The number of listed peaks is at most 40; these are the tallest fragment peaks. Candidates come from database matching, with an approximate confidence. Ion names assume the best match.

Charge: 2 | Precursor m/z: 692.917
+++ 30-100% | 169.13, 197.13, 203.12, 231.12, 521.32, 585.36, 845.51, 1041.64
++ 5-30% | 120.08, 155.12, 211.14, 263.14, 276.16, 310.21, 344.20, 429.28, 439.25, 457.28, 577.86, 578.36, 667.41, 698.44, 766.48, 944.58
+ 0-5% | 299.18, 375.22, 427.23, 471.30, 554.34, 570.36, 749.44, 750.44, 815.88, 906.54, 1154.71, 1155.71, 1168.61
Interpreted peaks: 276.16 [y2], 375.22 [y3], 585.36 [y5], 698.44 [y6], 845.51 [y7], 944.58 [y8], 1041.64 [y9], 521.32 [y9²⁺], 1154.71 [y10], 577.86 [y10²⁺], 231.12 [b2], 344.20 [b3], 203.12 [a2], 169.13 [PV-CO internal], 197.13 [PV internal], 211.14 [LP internal], 310.21 [LPV internal], 439.25 [PLVE internal], 457.28 [LPVF internal], 554.34 [PVFLP internal], 120.08 [immonium F], 578.36 [y10²⁺+i]
Best candidate: VMLPVFLPLVEK, 99%
Modified residues: none
Chemical formula: C68H113N13O15S
Calculated mass: 1383.8200 Da
Share of listed intensity explained: 87%
Bonds covered: 8 of 11
Source protein: Importin N-terminal domain-containing protein (imb-3, Q9N5V3)
Species: Caenorhabditis elegans
Order taken from the database: V1-M2, P8-L9, E11-K12

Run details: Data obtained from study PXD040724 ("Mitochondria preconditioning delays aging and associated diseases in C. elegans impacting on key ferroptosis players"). In terms of species, the sample is from Caenorhabditis elegans. Sample details: material: whole worms; extract: tryptic digest of worm lysate. The peptides come from proteins digested with trypsin. Data acquired on Q Exactive.